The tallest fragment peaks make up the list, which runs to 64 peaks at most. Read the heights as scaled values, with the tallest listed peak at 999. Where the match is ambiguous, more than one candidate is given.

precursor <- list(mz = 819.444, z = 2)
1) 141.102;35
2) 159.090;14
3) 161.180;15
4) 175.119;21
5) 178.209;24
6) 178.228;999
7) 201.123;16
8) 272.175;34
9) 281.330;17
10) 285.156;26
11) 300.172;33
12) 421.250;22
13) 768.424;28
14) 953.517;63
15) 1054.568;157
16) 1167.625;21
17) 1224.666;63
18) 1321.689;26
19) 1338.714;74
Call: LWNGITGQFVTVFR
Confidence in the match: 90%
Theoretical neutral mass: 1636.8726 Da
Explained intensity: 32%
Backbone bonds with an ion: 6 of 13
Peak assignments:
1) 141.102;35 ?
2) 159.090;14 immonium W
3) 161.180;15 ?
4) 175.119;21 y1
5) 178.209;24 ?
6) 178.228;999 ?
7) 201.123;16 ?
8) 272.175;34 a2
9) 281.330;17 ?
10) 285.156;26 int. NGI
11) 300.172;33 b2
12) 421.250;22 y3
13) 768.424;28 ?
14) 953.517;63 y8
15) 1054.568;157 y9
16) 1167.625;21 ?
17) 1224.666;63 y11
18) 1321.689;26 y12-NH3
19) 1338.714;74 y12

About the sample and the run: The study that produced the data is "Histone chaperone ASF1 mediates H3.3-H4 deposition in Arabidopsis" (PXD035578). The origin of the sample is Arabidopsis thaliana. Co-immunoprecipitation of epitope-tagged ASF1 from young inflorescences; urea digestion with Lys-C and trypsin; C18 desalting; 140 min nano-LC gradient on an in-house ReproSil C18 column; Orbitrap Fusion/Lumos MS/MS. The sample: strain: Col-0; method: IP-MS, 140 min gradient, Orbitrap. Enzyme: trypsin. Ions fragmented via HCD.